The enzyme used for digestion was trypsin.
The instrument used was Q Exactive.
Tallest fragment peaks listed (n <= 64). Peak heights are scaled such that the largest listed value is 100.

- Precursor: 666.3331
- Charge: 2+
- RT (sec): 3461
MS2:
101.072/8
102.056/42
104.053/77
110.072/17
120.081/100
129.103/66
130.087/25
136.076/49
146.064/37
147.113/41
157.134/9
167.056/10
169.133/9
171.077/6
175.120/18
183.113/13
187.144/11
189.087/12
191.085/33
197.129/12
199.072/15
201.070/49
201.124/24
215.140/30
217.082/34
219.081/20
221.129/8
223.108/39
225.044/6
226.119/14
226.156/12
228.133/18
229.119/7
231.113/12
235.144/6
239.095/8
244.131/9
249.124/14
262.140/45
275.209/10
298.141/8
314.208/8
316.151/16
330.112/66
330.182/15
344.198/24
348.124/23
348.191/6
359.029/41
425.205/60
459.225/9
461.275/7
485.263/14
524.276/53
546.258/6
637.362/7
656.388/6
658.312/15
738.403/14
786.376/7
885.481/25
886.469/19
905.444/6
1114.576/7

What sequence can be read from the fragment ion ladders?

Precursor record: m/z 666.3331 | charge 2+ | neutral mass 1330.652 Da.

y series, C-terminal residue first, counted from water plus a proton (19.018):
y1 147.113: +128.095 = K
y2 262.140: +115.027 = D
y3 425.205: +163.065 = Y
y4 524.276: +99.071 = V
y5 637.362: +113.086 = L/I
y6 738.403: +101.041 = T
y7 885.481: +147.078 = F
Between the last y ion and the whole peptide (MH+): 446.18 = a stretch that the mass alone does not identify

Reading from the N-terminal end, the b series starts at a proton (1.007):
b2 219.081: +218.074 = perhaps A + M(+15.99), or M + S (order unknown)
b3 348.124: +129.043 = E

From b 348.124, y 885.481 and the neutral mass: 99.06 = V

That gives [218.074 Da]EVFTLVYDK; these steps do not settle the rest. Mass does not tell L from I, so L stands for either.

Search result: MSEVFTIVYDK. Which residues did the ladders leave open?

MS weighs 218.073, for the gap of 218.074.
Calculated mass 1330.648 Da; observed 1330.652 Da.

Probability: 0.99
What each peak is:
m/z 120.08: Imm-F
m/z 104.05: Imm-M
m/z 129.10: y1-H2O
m/z 330.11: b3-H2O
m/z 425.21: y3
m/z 524.28: y4
m/z 201.07: b2-H2O
m/z 136.08: Imm-Y
m/z 262.14: y2
m/z 102.06: Imm-E
m/z 147.11: y1
m/z 217.08: int SE
m/z 191.09: a2
m/z 215.14: int TI
m/z 885.48: y7
m/z 130.09: y1-NH3
m/z 201.12: int EV-CO
m/z 348.12: b3
m/z 219.08: b2
m/z 316.15: int SEV
m/z 199.07: int SE-H2O
m/z 330.18: int VFT-H2O
m/z 249.12: int FT
m/z 738.40: y6
m/z 189.09: int SE-CO
m/z 231.11: int FT-H2O
m/z 197.13: int TI-H2O
m/z 187.14: int TI-CO
m/z 244.13: y2-H2O
m/z 314.21: int TIV
m/z 298.14: int SEV-H2O
m/z 221.13: int FT-CO
m/z 229.12: int EV
m/z 637.36: y5
m/z 461.28: int VFTI
m/z 348.19: int VFT